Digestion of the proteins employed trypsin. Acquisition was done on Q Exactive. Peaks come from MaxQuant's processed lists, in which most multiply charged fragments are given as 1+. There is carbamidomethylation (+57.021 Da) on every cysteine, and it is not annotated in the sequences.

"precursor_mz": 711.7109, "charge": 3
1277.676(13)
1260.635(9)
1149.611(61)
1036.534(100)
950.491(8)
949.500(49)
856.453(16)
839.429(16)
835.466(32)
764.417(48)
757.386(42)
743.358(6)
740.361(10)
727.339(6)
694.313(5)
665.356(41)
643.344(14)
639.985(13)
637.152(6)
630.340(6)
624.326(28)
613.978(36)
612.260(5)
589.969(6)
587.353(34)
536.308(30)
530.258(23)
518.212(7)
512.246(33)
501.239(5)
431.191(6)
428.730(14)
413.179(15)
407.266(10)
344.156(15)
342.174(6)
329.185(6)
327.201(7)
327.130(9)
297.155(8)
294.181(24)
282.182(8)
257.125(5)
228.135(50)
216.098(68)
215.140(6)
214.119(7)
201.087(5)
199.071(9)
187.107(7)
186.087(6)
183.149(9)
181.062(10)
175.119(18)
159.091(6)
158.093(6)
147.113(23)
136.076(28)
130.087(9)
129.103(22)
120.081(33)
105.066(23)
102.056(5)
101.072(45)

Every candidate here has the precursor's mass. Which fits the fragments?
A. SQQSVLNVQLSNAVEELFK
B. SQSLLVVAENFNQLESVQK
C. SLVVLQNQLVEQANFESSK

A, SQQSVLNVQLSNAVEELFK.

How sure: 0.99
Labelled peaks: {"y1 +K": 147.113, "y2 +F": 294.181, "y3 +L": 407.266, "y4 +E": 536.308, "y5 +E": 665.356, "y6 +V": 764.417, "y7 +A": 835.466, "y8 +N": 949.500, "y9 +S": 1036.534, "y10 +L": 1149.611, "y11 +Q": 1277.676, "b2 +SQ": 216.098, "b3 +Q": 344.156, "b4 +S": 431.191, "b5 +V": 530.258, "b6 +L": 643.344, "b7 +N": 757.386, "b8 +V": 856.453, "y1-H2O": 129.103, "y1-NH3": 130.087, "y11-NH3": 1260.635, "y11-H2O²⁺": 630.340, "b2-NH3": 199.071, "b3-NH3": 327.130, "b4-H2O": 413.179, "b5-H2O": 512.246, "b7-NH3": 740.361, "b8-NH3": 839.429, "int. NA-CO": 158.093, "int. NA": 186.087, "int. SV": 187.107, "int. NV": 214.119, "int. LN": 228.135, "int. QQ": 257.125, "int. VLN": 327.201, "int. QLS": 329.185, "imm(Q)": 101.072, "imm(E)": 102.056, "imm(F)": 120.081}